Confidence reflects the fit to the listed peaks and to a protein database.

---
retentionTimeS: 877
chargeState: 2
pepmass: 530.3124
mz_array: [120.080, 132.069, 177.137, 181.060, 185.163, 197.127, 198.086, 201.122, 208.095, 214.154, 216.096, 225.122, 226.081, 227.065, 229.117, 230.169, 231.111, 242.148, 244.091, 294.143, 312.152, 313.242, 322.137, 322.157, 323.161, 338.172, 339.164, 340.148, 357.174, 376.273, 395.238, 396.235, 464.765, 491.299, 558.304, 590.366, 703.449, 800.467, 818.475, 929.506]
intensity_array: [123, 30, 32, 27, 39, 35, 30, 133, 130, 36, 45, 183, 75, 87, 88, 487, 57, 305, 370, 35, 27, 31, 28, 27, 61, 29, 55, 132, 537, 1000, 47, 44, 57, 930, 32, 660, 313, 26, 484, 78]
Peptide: LQDLVDK[+229.1629]
How sure: firm
Mods: a TMT 6/10/11-plex tag on K7 | Elemental formula: C44[13C]4H83N10[15N]O15 | Theoretical neutral mass: 1058.6175 Da | Precursor error: -6.8 ppm | Intensity explained: 85% | Backbone bonds with an ion: 5 of 6 | Neutral mass: 1058.610 Da
Fragment ions: internal-DL-CO at 201.122, a2 at 214.154, internal-QD-CO at 216.096, b2-NH3 at 225.122, internal-DL at 229.117, cleaved tag at 230.169, b2 at 242.148, internal-QD at 244.091, b3-H2O at 339.164, b3-NH3 at 340.148, b3 at 357.174, y1 at 376.273, y6-H2O++ at 464.765, y2 at 491.299, y3 at 590.366, y4 at 703.449, y5-H2O at 800.467, y5 at 818.475, y6-NH3 at 929.506

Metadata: Protease used: trypsin. Fragmented using HCD.